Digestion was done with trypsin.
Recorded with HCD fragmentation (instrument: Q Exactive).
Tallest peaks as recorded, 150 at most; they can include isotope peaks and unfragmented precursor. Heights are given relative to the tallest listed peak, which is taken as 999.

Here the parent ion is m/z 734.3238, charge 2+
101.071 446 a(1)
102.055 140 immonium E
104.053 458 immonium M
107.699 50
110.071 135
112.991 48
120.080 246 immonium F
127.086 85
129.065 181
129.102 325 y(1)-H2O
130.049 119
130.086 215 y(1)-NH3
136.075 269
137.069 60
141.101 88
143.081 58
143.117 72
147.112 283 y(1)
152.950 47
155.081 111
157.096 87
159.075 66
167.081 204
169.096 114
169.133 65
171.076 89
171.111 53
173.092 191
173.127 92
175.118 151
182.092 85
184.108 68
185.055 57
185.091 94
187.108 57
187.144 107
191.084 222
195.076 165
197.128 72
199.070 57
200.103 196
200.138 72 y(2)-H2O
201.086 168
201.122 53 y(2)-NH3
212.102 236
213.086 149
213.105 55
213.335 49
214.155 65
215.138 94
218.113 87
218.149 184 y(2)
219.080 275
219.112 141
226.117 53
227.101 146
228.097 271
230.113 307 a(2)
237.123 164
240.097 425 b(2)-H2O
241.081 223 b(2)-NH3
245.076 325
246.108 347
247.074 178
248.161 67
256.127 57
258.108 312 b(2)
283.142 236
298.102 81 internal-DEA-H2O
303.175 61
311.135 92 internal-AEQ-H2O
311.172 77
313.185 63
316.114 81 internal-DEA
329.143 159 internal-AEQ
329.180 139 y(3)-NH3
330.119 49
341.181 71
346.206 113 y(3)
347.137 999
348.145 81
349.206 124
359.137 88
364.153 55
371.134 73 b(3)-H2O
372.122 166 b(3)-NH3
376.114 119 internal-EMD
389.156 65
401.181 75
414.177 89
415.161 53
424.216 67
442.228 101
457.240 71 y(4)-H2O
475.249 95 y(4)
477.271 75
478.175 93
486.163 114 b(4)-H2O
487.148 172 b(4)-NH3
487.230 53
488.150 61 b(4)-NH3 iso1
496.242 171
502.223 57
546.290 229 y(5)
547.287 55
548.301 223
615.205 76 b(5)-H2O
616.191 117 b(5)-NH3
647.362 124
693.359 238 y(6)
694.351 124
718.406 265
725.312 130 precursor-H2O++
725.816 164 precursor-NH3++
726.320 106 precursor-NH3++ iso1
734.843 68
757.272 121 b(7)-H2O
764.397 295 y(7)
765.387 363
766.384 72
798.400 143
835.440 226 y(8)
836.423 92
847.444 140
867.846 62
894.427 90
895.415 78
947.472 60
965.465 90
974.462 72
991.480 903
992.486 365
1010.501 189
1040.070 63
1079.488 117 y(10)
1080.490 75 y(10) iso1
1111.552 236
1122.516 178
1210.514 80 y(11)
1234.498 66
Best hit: QEMDEAAFAEQAK, 99%
Mods: none | Formula: C61H94N16O24S | Monoisotopic mass: 1466.6348 Da | Precursor mass error: -1.2 ppm | Explained intensity: 35% | Backbone bonds with an ion: 10 of 12 | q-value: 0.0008 | Stretches of unproven order: Q1-E2, D4-E5
Probable second peptide in the scan: M(ox)AQMPEGYELQR, charge 2, m/z 734.83; its peaks: 175.118: y(1) | 219.080: b(2) | 303.175: y(2) | 347.137: b(3) | 478.175: b(4) | 765.387: y(6) | 894.427: y(7) | 991.480: y(8) | 1122.516: y(9)